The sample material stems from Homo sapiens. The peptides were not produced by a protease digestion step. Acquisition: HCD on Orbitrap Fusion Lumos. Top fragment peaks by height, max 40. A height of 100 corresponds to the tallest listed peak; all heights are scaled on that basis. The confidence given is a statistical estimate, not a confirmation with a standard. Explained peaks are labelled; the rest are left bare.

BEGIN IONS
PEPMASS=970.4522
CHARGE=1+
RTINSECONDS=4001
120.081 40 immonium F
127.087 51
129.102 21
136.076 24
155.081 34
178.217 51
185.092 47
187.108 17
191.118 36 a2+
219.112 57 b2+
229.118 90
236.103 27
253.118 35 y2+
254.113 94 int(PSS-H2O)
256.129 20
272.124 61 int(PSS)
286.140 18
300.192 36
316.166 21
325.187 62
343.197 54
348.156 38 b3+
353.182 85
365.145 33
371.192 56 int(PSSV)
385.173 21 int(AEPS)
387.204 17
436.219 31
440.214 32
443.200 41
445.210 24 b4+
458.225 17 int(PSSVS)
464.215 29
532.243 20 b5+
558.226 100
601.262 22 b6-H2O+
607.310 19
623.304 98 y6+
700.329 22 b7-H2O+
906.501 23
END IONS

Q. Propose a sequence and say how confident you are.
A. FAEPSSVSF (99%)